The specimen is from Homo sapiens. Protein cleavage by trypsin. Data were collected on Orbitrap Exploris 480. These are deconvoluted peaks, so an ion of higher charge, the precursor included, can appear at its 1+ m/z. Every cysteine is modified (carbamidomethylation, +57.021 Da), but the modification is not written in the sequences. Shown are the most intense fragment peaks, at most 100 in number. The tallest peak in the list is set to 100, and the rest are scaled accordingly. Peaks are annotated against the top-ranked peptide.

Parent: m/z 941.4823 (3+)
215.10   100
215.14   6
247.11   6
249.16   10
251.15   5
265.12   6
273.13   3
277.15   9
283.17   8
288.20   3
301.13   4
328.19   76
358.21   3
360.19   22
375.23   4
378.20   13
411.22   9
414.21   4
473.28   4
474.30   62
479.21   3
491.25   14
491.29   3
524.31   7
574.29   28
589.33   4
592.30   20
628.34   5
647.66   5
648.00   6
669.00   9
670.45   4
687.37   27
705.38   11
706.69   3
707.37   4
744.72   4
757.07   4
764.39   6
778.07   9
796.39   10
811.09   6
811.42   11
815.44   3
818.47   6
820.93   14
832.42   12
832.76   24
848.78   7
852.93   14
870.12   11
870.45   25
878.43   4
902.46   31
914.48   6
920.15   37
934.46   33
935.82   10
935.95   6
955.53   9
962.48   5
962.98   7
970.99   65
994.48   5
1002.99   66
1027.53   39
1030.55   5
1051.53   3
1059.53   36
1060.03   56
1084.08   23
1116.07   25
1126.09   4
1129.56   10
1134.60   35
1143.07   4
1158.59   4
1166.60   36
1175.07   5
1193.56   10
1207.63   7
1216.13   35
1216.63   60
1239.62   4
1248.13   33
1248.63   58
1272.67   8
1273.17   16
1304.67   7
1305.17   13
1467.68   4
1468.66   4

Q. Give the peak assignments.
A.
m/z 215.10: b(2)
m/z 215.14: int TL
m/z 247.11: int YT-H2O
m/z 249.16: int IY-CO
m/z 251.15: int IH
m/z 265.12: int YT
m/z 273.13: int HY-CO
m/z 277.15: int IY
m/z 288.20: y(2)
m/z 301.13: int HY
m/z 328.19: b(3)
m/z 358.21: y(3)-NH3
m/z 360.19: int IYT-H2O
m/z 375.23: y(3)
m/z 378.20: int IYT
m/z 414.21: int IHY
m/z 474.30: y(4)
m/z 491.25: b(4)
m/z 491.29: int IYTL
m/z 574.29: b(5)-H2O
m/z 589.33: y(5)
m/z 592.30: b(5)
m/z 687.37: b(6)-H2O
m/z 705.38: b(6)
m/z 764.39: y(13)-CH4SO(2+)
m/z 796.39: y(13)(2+)
m/z 815.44: b(13)(2+)
m/z 818.47: b(7)
m/z 820.93: y(14)-CH4SO(2+)
m/z 832.42: y(7)-NH3
m/z 852.93: y(14)(2+)
m/z 870.12: y(21)(3+)
m/z 870.45: y(21)(3+)+i
m/z 902.46: y(15)-CH4SO(2+)
m/z 920.15: prec-CH4SO(3+)
m/z 934.46: y(15)(2+)
m/z 955.53: b(8)
m/z 970.99: y(16)-CH4SO(2+)
m/z 994.48: y(16)-NH3(2+)
m/z 1002.99: y(16)(2+)
m/z 1027.53: y(17)-CH4SO(2+)
m/z 1059.53: y(17)(2+)
m/z 1060.03: y(17)(2+)+i
m/z 1084.08: y(18)-CH4SO(2+)
m/z 1116.07: y(18)(2+)
m/z 1129.56: y(10)-CH4SO
m/z 1134.60: y(19)-CH4SO(2+)
m/z 1166.60: y(19)(2+)
m/z 1175.07: b(19)(2+)
m/z 1193.56: y(10)
m/z 1216.13: y(20)-CH4SO(2+)
m/z 1216.63: y(20)-CH4SO(2+)+i
m/z 1239.62: y(20)-NH3(2+)
m/z 1248.13: y(20)(2+)
m/z 1248.63: y(20)(2+)+i
m/z 1272.67: y(21)-CH4SO(2+)
m/z 1273.17: y(21)-CH4SO(2+)+i
m/z 1304.67: y(21)(2+)
m/z 1305.17: y(21)(2+)+i

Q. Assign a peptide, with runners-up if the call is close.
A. DVIYTLIHYINQRPSCIM(+15.99)DVSLR
Match probability: 99%
Competing matches: -